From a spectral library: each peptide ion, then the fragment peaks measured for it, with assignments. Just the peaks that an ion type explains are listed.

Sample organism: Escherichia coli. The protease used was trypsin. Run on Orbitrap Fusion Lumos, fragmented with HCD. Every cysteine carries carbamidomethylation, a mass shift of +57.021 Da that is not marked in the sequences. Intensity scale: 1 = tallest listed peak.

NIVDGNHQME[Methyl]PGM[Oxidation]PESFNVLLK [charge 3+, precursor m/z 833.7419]
155.082,0.028 [internal-PG]
200.140,0.423 [a2]
227.103,0.023 [internal-PE]
228.135,0.207 [b2]
260.198,0.046 [y2]
302.118,0.236 [internal-PGM[Oxidation]]
327.204,0.068 [b3]
373.282,0.052 [y3]
523.800,0.329 [y9++]
576.761,0.085 [b10++]
586.395,0.021 [y5]
597.318,0.071 [y10++]
642.356,0.060 [y12-CH4SO++]
653.798,0.079 [b12++]
674.320,0.039 [internal-PESFNV]
674.355,0.838 [y12++]
718.805,0.029 [b13-NH3++]
727.317,0.305 [b13++]
733.464,0.037 [y6]
745.886,0.042 [y13++]
746.386,0.044 [y13++ M+1]
750.356,0.031 [b7]
758.033,0.022 [y20+++]
758.367,0.035 [y20+++ M+1]
812.410,0.113 [parent-CH4SO+++]
820.496,0.102 [y7]
827.740,0.022 [parent-H2O+++]
828.069,0.039 [parent-NH3+++]
878.414,0.050 [b8]
949.539,0.049 [y8]
1009.456,0.180 [b9]
1029.496,0.042 [y18++]
1046.592,1.000 [y9]
1087.010,0.146 [y19++]
1104.546,0.041 [y20-CH4SO++]
1124.520,0.035 [a10]
1128.033,0.021 [y20-NH3++]
1135.490,0.060 [b10-NH3]
1136.544,0.361 [y20++]
1152.514,0.753 [b10]
1193.625,0.026 [y10]
1250.648,0.047 [y11]
1283.704,0.051 [y12-CH4SO]
1306.589,0.065 [b12]
1347.702,0.177 [y12]
1453.625,0.144 [b13]
1490.759,0.021 [y13]
Chance of being right: 90%

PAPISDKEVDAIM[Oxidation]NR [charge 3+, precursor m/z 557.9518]
169.098,0.321 [b2]
175.120,0.024 [y1]
183.150,0.114 [internal-PI-CO]
211.145,0.038 [internal-PI]
413.205,0.035 [internal-PISD]
419.721,0.031 [b8++]
436.199,0.064 [y3]
501.923,0.736 [y13+++]
536.622,0.025 [parent-CH4SO+++]
549.284,0.073 [y4]
552.272,0.033 [parent-NH3+++]
556.324,0.027 [y5-CH4SO]
615.313,0.043 [y11-CH4SO++]
620.321,0.101 [y5]
647.311,0.180 [y11++]
670.344,0.029 [internal-PISDKE]
671.347,0.072 [y6-CH4SO]
703.854,0.100 [y12++]
720.380,0.110 [y13-CH4SO++]
735.348,0.152 [y6]
743.376,0.036 [y13-H2O++]
752.380,1.000 [y13++]
770.417,0.029 [y7-CH4SO]
787.899,0.086 [y14++]
834.417,0.103 [y7]
899.460,0.026 [y8-CH4SO]
963.459,0.076 [y8]
1293.613,0.031 [y11]
Chance of being right: 99%

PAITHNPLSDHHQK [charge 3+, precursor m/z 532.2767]
169.098,0.565 [b2]
173.129,0.136 [internal-LS-CO]
201.124,0.079 [internal-LS]
239.115,0.125 [internal-TH]
252.110,0.084 [internal-HN]
257.162,0.099 [y2-H2O]
258.146,0.095 [y2-NH3]
260.648,0.176 [b5++]
275.149,0.158 [y4++]
275.172,0.134 [y2]
282.182,0.125 [b3]
317.670,1.000 [b6++]
352.199,0.097 [internal-ITH]
353.158,0.070 [internal-THN]
366.197,0.338 [b7++]
412.232,0.173 [y3]
422.739,0.101 [b8++]
466.242,0.098 [internal-ITHN]
476.246,0.074 [y12+++]
481.248,0.466 [y8++]
499.925,0.111 [y13+++]
520.290,0.126 [b5]
523.769,0.083 [b10++]
526.273,0.917 [parent-H2O+++]
538.269,0.158 [y9++]
549.291,0.320 [y4]
592.298,0.072 [b11++]
606.799,0.377 [y10++]
634.333,0.386 [b6]
648.318,0.081 [y11-H2O++]
657.323,0.649 [y11++]
660.828,0.169 [b12++]
664.317,0.103 [y5]
704.859,0.120 [y12-H2O++]
705.358,0.160 [y12-NH3++]
713.865,0.894 [y12++]
724.857,0.112 [b13++]
740.380,0.120 [y13-H2O++]
749.384,0.732 [y13++]
751.351,0.793 [y6]
864.435,0.107 [y7]
943.476,0.111 [y8-H2O]
961.487,0.866 [y8]
1046.529,0.132 [b10]
1075.530,0.158 [y9]
Chance of being right: 99%